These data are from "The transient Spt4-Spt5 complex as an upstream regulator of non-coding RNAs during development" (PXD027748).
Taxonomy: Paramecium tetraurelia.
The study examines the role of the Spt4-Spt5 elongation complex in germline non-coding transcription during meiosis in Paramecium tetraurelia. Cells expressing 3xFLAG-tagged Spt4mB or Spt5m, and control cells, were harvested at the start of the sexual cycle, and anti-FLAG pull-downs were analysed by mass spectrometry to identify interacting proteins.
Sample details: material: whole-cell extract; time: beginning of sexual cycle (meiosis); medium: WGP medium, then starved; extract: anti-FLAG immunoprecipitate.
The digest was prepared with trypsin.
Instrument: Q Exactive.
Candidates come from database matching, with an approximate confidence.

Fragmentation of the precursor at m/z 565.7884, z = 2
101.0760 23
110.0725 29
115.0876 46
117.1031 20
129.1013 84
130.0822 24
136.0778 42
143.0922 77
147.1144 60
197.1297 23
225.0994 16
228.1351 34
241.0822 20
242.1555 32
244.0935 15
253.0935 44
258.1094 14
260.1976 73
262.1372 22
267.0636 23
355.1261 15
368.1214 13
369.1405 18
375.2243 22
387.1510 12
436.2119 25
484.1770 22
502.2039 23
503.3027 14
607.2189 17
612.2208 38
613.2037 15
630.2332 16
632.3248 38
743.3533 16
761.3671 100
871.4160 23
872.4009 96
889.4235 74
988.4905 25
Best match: AAVQEEQDIK
How sure: very high
Could also be: none close
Precursor mass error: +0.6 ppm
Share of listed intensity explained: 58%
Cleavages seen: 7 of 9
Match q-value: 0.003
Species: Paramecium tetraurelia
Neutral mass: 1129.562 Da
Matched peaks:
101.0760 23 none
110.0725 29 none
115.0876 46 a(2)+
117.1031 20 none
129.1013 84 y(1)-H2O+
130.0822 24 none
136.0778 42 none
143.0922 77 none
147.1144 60 y(1)+
197.1297 23 none
225.0994 16 none
228.1351 34 int VQ
241.0822 20 none
242.1555 32 none
244.0935 15 int QD
253.0935 44 none
258.1094 14 int QE
260.1976 73 y(2)+
262.1372 22 none
267.0636 23 none
355.1261 15 none
368.1214 13 none
369.1405 18 int QEE-H2O
375.2243 22 y(3)+
387.1510 12 int QEE
436.2119 25 y(7)-H2O++
484.1770 22 none
502.2039 23 none
503.3027 14 none
607.2189 17 none
612.2208 38 none
613.2037 15 none
630.2332 16 none
632.3248 38 y(5)+
743.3533 16 y(6)-H2O+
761.3671 100 y(6)+
871.4160 23 y(7)-H2O+
872.4009 96 y(7)-NH3+
889.4235 74 y(7)+
988.4905 25 y(8)+